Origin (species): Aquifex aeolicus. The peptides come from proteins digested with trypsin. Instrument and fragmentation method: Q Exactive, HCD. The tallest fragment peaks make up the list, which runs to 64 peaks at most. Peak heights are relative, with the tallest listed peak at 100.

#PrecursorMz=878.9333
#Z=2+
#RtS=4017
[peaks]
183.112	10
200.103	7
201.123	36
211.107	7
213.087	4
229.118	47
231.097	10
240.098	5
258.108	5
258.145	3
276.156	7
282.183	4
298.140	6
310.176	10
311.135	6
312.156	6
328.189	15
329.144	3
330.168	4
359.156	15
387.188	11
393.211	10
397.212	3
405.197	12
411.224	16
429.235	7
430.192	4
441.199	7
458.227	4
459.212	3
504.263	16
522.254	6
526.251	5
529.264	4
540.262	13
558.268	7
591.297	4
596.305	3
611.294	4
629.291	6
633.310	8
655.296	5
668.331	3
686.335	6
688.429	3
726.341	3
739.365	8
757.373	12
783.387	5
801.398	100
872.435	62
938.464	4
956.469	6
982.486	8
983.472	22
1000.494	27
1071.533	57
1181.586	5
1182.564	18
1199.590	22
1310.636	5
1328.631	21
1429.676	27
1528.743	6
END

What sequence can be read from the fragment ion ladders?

Taking the precursor at m/z 878.9333 with its charge of 2+, we get a neutral mass of 1755.852 Da.

Reading the y ions from the C-terminus, with water plus a proton (19.018) as the start:
y2 276.156: +257.138 = a gap (could be E + K, or R + T, in either order)
y3 405.197: +129.041 = E
y4 504.263: +99.066 = V
y5 633.310: +129.047 = E
y7 801.398: +168.088 = a gap (could be A + P, in either order)
y8 872.435: +71.037 = A
y9 1000.494: +128.059 = Q
y10 1071.533: +71.039 = A
y11 1199.590: +128.057 = Q
y12 1328.631: +129.041 = E
y13 1429.676: +101.045 = T
y14 1528.743: +99.067 = V
MH+ exceeds the last y ion by 228.12, corresponding to a gap (could be D + L/I, or E + V, in either order)

b series, read from the N-terminus, beginning at a proton (1.007):
b2 229.118: +228.111 = a gap (could be D + L/I, or E + V, or M + P, in either order)
b3 328.189: +99.071 = V
b4 429.235: +101.046 = T
b6 686.335: +257.100 = a gap (could be A + W, or C(+57.02) + P, or E + Q, in either order)
b7 757.373: +71.038 = A
b9 956.469: +199.096 = a gap (could be A + Q, in either order)

That gives <228.111>VTEQAQA<168.088>EVE<257.138>; these steps do not settle the rest.

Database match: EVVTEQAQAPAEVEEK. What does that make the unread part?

- EV: calculated 228.111, observed 228.111
- PA: calculated 168.090, observed 168.088
- EK: calculated 257.138, observed 257.138
Calculated mass 1755.853 Da; observed 1755.852 Da.

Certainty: 99%
Identified fragments:
y2 276.16
y3 405.20
y4 504.26
y5 633.31
y7 801.40
y8 872.44
y9 1000.49
y10 1071.53
y11 1199.59
y12 1328.63
y13 1429.68
y14 1528.74
b2 229.12
b3 328.19
b4 429.24
b6 686.34
b7 757.37
b9 956.47
y2-H2O 258.15
y3-H2O 387.19
y7-H2O 783.39
y9-H2O 982.49
y9-NH3 983.47
y11-H2O 1181.59
y11-NH3 1182.56
y11-H2O++ 591.30
b2-H2O 211.11
b3-H2O 310.18
b4-H2O 411.22
b5-H2O 540.26
b6-H2O 668.33
b7-H2O 739.37
b9-H2O 938.46
a2 201.12
int. QA 200.10
int. TE-H2O 213.09
int. TE 231.10
int. EQ-H2O 240.10
int. EQ 258.11
int. PAE 298.14
int. EQA-H2O 311.14
int. VTE-H2O 312.16
int. EQA 329.14
int. VTE 330.17
int. TEQ 359.16
int. TEQA 430.19
int. VTEQ 458.23
int. PAEVE 526.25
int. PAEVEE 655.30